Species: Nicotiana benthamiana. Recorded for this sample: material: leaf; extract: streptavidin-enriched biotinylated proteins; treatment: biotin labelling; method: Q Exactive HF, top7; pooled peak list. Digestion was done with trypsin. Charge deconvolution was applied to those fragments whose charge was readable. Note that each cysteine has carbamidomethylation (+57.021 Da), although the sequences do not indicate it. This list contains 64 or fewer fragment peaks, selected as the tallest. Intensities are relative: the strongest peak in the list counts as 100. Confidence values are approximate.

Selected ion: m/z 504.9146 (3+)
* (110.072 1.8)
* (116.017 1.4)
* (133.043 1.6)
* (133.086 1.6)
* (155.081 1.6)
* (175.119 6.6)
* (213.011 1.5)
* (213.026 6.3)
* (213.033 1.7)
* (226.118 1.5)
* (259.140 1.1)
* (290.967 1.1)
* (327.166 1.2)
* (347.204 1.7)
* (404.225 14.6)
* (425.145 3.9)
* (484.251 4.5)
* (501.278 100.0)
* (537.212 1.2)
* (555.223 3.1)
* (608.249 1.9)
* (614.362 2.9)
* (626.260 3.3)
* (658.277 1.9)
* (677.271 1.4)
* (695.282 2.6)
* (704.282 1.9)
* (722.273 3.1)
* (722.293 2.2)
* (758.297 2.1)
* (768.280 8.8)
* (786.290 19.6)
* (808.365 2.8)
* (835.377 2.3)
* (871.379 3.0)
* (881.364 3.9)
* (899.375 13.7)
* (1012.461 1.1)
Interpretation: [Acetyl]-EM[Oxidation]VHACLLPGATR
Assignment confidence: likely, 75%
Other candidates: [Acetyl]-EMVH[Oxidation]ACLLPGATR (long shot, 15%)
Measured neutral mass: 1511.722 Da
Peak annotations (top candidate): 110.07 is Imm-H | 133.04 is Imm-C(cam) | 155.08 is PG internal | 175.12 is y1 | 226.12 is PGA internal | 259.14 is y2-NH3 | 327.17 is PGAT internal | 347.20 is y3 | 404.23 is y4 | 484.25 is y5-NH3 | 501.28 is y5 | 537.21 is b4-H2O | 555.22 is b4 | 608.25 is b5-H2O | 614.36 is y6 | 626.26 is b5 | 722.29 is b6-CH4SO | 758.30 is a6 | 768.28 is b6-H2O | 786.29 is b6 | 835.38 is b7-CH4SO | 871.38 is a7 | 881.36 is b7-H2O | 899.38 is b7 | 1012.46 is b8